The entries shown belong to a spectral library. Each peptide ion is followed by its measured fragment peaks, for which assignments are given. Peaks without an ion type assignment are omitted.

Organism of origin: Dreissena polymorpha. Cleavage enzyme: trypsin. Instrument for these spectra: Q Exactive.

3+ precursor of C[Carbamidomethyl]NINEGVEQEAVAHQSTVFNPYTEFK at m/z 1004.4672
{275.0804, 100} <b2>,
{784.3876, 47} <y6>,
{1597.7666, 31} <y13>,
{388.1640, 31} <b3>,
{294.1818, 27} <y2>,
{258.0544, 22} <b2-NH3>,
{898.4310, 20} <y7>,
{1045.4976, 20} <y8>,
{1668.7880, 19} <y14>,
{360.1696, 18} <a3>,
{1332.6555, 18} <y11>,
{524.2740, 18} <y4>,
{1460.7083, 17} <y12>,
{1191.0735, 13} <y21++>,
{344.1579, 12} <internal-PYT-H2O>,
{1113.0310, 10} <y19++>,
{1312.6119, 10} <y23++>,
{244.0936, 10} <internal-NE>,
{1443.6904, 9} <y12-NH3>,
{1144.5613, 9} <y9>,
{491.2124, 8} <internal-PYTE>,
{631.2503, 8} <b5>,
{405.2133, 8} <y3-H2O>,
{228.1339, 8} <internal-NI>,
{799.3890, 7} <y13++>,
{371.1412, 7} <b3-NH3>,
{423.2234, 5} <y3>,
{1162.5585, 4} <y20++>,
{1246.5958, 4} <y22-H2O++>,
{1245.6156, 4} <y10>,
{1442.6877, 4} <y12-H2O>,
{362.1693, 4} <internal-PYT>,
{881.4147, 4} <y7-NH3>,
{257.0701, 4} <b2-H2O>,
{614.2236, 4} <b5-NH3>,
{258.1069, 4} <internal-EQ>,
{687.3329, 4} <y5>,
{1580.7506, 4} <y13-NH3>,
{1838.8961, 3} <y16>,
{1039.4937, 3} <y18-H2O++>,
{301.1133, 3} <internal-NEG>,
{919.9550, 3} <y16++>,
{240.0977, 3} <internal-EQ-H2O>,
{875.3848, 3} <b16-NH3++>,
{485.1830, 3} <b4-NH3>,
{209.1029, 3} <internal-AH>,
{231.0968, 3} <internal-TE>,
{414.1961, 3} <internal-INEG>,
{638.2773, 3} <internal-PYTEF>,
{400.1827, 3} <internal-NEGV>,
{766.3799, 2} <y6-H2O>
Probability: 99%

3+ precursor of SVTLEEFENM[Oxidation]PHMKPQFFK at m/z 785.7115
{666.3616, 100} <y5>,
{187.1078, 87} <b2>,
{1159.6085, 83} <y9>,
{270.1448, 78} <b3-H2O>,
{288.1557, 64} <b3>,
{794.4572, 35} <y6>,
{294.1807, 35} <y2>,
{849.4103, 35} <y13++ iso1>,
{441.2492, 30} <y3>,
{925.4963, 29} <y7>,
{816.8994, 23} <y13-CH4SO++>,
{881.9216, 22} <y14-CH4SO++ iso1>,
{848.9044, 20} <y13++>,
{383.2315, 20} <b4-H2O>,
{978.4455, 20} <y15++ iso1>,
{494.2563, 20} <internal-PHMK>,
{881.4220, 19} <y14-CH4SO++>,
{373.1876, 17} <internal-PQF>,
{913.4221, 17} <y14++>,
{580.3105, 16} <y9++>,
{344.1832, 16} <internal-TLE>,
{977.9507, 14} <y15++>,
{743.3700, 11} <y12-CH4SO++>,
{968.9410, 11} <y15-H2O++>,
{1062.5492, 11} <y8>,
{388.1490, 10} <internal-EEF-H2O>,
{406.1607, 10} <internal-EEF>,
{1356.6838, 10} <y11-CH4SO>,
{473.2249, 9} <internal-TLEE>,
{678.8494, 9} <y11-CH4SO++>,
{391.1610, 9} <internal-FEN>,
{711.8495, 9} <y11++ iso2>,
{372.1764, 9} <internal-LEE>,
{711.3478, 9} <y11++ iso1>,
{710.8450, 8} <y11++>,
{775.3683, 5} <y12++>
Probability: 99%

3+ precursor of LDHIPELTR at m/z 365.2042
{86.0969, 100} <imm(L/I)>,
{110.0715, 70} <imm(H)>,
{253.0930, 44} <internal-DH>,
{175.1189, 40} <y1>,
{187.1439, 31} <internal-LT-CO>,
{615.3457, 30} <y5>,
{389.2502, 26} <y3>,
{276.1664, 20} <y2>,
{518.2929, 13} <y4>,
{500.2817, 12} <y4-H2O>,
{348.1661, 11} <b3-H2O>,
{479.2608, 9} <b4>,
{201.1232, 8} <a2>,
{308.1764, 7} <y5++>,
{223.1545, 7} <internal-HI-CO>,
{259.1400, 7} <y2-NH3>,
{158.0927, 7} <y1-NH3>,
{102.0553, 7} <imm(E)>,
{215.1388, 6} <internal-LT>,
{225.0978, 5} <internal-DH-CO>,
{112.0870, 5} <imm(R-NH3)>,
{84.0449, 5} <imm(E-H2O)>,
{728.4258, 5} <y6>,
{251.1495, 5} <internal-HI>,
{227.1032, 4} <internal-PE>,
{451.2641, 4} <a4>,
{463.2304, 3} <internal-DHIP>,
{597.3334, 2} <y5-H2O>,
{372.2261, 2} <y3-NH3>,
{299.1717, 2} <y5-H2O++>,
{199.1075, 2} <internal-PE-CO>,
{197.1281, 1} <internal-LT-H2O>,
{344.1724, 1} <b6-H2O++>,
{460.2435, 1} <b8++>,
{338.1790, 1} <a3>,
{157.1086, 1} <y1-H2O>
Probability: 99%

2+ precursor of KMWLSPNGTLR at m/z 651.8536
{1043.5635, 100} <y9>,
{744.4000, 90} <y7>,
{857.4837, 69} <y8>,
{657.3661, 61} <y6>,
{175.1188, 57} <y1>,
{1174.6044, 40} <y10>,
{288.2021, 24} <y2>,
{159.0916, 19} <imm(W)>,
{101.1077, 15} <a1>,
{104.0531, 11} <imm(M)>,
{446.2199, 11} <b3>,
{260.1424, 11} <b2>,
{640.3369, 10} <y6-NH3>,
{158.0923, 9} <y1-NH3>,
{727.3735, 9} <y7-NH3>,
{559.3002, 8} <b4>,
{243.1143, 5} <b2-NH3>,
{531.3127, 4} <a4>,
{726.3901, 4} <y7-H2O>,
{242.1308, 4} <b2-H2O>,
{112.0874, 4} <imm(R-NH3)>,
{431.2131, 3} <internal-MWL>
Probability: 99%

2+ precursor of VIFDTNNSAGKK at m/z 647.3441
{185.1648, 100} <a2>,
{1081.5240, 58} <y10>,
{129.1024, 52} <y1-H2O>,
{120.0810, 33} <imm(F)>,
{213.1598, 30} <b2>,
{934.4598, 26} <y9>,
{819.4268, 21} <y8>,
{147.1124, 18} <y1>,
{541.2667, 13} <y10++>,
{130.0860, 7} <y1-NH3>,
{718.3807, 7} <y7>,
{490.2942, 5} <y5>,
{410.2186, 4} <y8++>
Probability: 99%

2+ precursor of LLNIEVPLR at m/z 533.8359
{86.0970, 100} <imm(L/I)>,
{840.4948, 61} <y7>,
{199.1805, 58} <a2>,
{613.3665, 44} <y5>,
{484.3246, 27} <y4>,
{227.1753, 25} <b2>,
{200.1393, 23} <internal-LN-CO>,
{726.4512, 22} <y6>,
{385.2555, 20} <y3>,
{341.2184, 19} <b3>,
{175.1187, 15} <y1>,
{368.2284, 13} <y3-NH3>,
{228.1339, 11} <internal-LN>,
{87.0558, 8} <imm(N)>,
{953.5734, 6} <y8>,
{357.1754, 5} <internal-NIE>,
{158.0925, 3} <y1-NH3>,
{595.3519, 2} <y5-H2O>,
{84.0448, 2} <imm(E-H2O)>,
{215.1374, 2} <internal-IE-CO>,
{243.1350, 1} <internal-IE>,
{211.1435, 1} <internal-PL>
Probability: 99%